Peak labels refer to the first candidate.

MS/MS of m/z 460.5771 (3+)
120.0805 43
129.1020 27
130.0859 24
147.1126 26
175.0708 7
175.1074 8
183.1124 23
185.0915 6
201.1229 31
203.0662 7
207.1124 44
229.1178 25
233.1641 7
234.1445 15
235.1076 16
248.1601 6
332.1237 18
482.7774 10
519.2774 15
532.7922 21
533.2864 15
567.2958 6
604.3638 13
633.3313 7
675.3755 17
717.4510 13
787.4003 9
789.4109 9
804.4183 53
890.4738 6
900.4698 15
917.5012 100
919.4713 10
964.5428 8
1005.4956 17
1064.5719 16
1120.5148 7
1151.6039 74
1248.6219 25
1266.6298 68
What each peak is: y_1 at 147.1126; y_2 at 234.1445; y_5 at 519.2774; y_6 at 675.3755; y_7 at 804.4183; y_8 at 917.5012; y_9 at 1064.5719; y_9^2 at 532.7922; y_10 at 1151.6039; y_11 at 1266.6298; b_2 at 229.1178; y_1-H2O at 129.1020; y_1-NH3 at 130.0859; y_7-NH3 at 787.4003; y_8-NH3 at 900.4698; y_10-H2O^2 at 567.2958; y_11-H2O at 1248.6219; a_2 at 201.1229; int(DS-CO) at 175.0708; int(PS) at 185.0915; int(DS) at 203.0662; int(SF-CO) at 207.1124; int(SF) at 235.1076; imm. F at 120.0805
Putative peptide: LDSFLERPSTSK (near certain, 99%)
Calculated monoisotopic mass: 1378.7092 Da; Precursor mass error: +0.2 ppm; Explained intensity: 80%; Residues whose order the peaks leave open: P8-T10

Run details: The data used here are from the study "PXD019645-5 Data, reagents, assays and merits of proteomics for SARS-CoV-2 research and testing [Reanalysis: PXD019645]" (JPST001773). Proteins were cut into peptides with trypsin. Spectrometer: Orbitrap Fusion Lumos.